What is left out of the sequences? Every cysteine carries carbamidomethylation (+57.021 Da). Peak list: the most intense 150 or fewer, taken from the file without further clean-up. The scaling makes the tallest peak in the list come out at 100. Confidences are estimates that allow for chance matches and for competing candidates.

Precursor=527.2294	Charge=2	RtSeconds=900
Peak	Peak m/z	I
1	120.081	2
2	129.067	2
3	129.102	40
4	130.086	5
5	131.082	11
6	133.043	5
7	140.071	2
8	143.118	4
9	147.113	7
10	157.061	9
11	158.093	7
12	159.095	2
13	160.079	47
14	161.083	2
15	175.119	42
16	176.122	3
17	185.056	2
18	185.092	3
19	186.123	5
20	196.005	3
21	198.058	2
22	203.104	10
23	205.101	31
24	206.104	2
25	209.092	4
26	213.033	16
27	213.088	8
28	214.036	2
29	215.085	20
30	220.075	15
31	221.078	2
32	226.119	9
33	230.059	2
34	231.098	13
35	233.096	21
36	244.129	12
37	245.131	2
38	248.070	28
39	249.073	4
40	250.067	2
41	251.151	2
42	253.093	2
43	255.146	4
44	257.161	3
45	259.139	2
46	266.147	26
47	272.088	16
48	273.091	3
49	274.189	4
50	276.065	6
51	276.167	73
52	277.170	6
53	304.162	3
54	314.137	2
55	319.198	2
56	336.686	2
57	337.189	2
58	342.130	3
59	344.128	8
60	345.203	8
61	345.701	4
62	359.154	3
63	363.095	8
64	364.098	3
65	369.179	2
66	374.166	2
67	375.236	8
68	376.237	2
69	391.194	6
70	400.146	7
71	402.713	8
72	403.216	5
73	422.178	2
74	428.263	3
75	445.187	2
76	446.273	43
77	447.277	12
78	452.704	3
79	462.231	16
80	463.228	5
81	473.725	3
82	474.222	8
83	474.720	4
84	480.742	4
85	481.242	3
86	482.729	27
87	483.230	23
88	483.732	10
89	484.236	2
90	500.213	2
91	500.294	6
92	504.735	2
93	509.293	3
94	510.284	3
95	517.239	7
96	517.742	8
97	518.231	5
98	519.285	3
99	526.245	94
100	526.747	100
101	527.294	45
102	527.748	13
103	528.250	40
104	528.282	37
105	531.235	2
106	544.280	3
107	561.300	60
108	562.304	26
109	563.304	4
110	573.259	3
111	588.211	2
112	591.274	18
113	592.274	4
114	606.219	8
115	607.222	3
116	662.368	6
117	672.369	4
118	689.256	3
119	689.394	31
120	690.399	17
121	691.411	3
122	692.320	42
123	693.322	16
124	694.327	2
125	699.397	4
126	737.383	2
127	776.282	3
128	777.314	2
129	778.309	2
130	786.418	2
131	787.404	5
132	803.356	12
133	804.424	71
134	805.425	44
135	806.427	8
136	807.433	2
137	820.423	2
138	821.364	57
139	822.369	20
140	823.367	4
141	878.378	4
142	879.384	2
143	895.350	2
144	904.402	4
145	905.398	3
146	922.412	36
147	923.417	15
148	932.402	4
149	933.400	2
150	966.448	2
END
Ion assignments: 158.093 -> y(1)-NH3; 159.095 -> y(1)-NH3 13C; 175.119 -> y(1); 176.122 -> y(1) 13C; 205.101 -> a(2); 206.104 -> a(2) 13C; 215.085 -> b(2)-H2O; 233.096 -> b(2); 259.139 -> y(2)-NH3; 276.167 -> y(2); 277.170 -> y(2) 13C; 344.128 -> b(3)-H2O; 374.166 -> y(3)-NH3; 391.194 -> y(3); 452.704 -> y(8)-H2O^2; 462.231 -> y(4); 573.259 -> y(5)-H2O; 591.274 -> y(5); 592.274 -> y(5) 13C; 692.320 -> y(6); 693.322 -> y(6) 13C; 694.327 -> y(6) 13C2; 803.356 -> y(7)-H2O; 821.364 -> y(7); 822.369 -> y(7) 13C; 823.367 -> y(7) 13C2; 904.402 -> y(8)-H2O; 905.398 -> y(8)-H2O 13C; 922.412 -> y(8); 923.417 -> y(8) 13C
ID: MTETEADTR
Assignment confidence: 99%
Modifications: none; Formula: C40H68N12O19S; Theoretical neutral mass: 1052.4444 Da; Precursor mass error: -0.2 ppm; Matched intensity: 27%; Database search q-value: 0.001; From protein: Cystatin kininogen-type domain-containing protein (kng1, A0A8P4KQN8); Protein positions: 200-208; Organism: Dicentrarchus labrax; Measured neutral mass: 1052.444 Da; Cleavage: one end was not made by the enzyme

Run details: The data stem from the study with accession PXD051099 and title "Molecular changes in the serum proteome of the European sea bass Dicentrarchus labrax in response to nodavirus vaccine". Sample: Dicentrarchus labrax. Digestion protease: trypsin. Mass spectrometer: Orbitrap Exploris 480.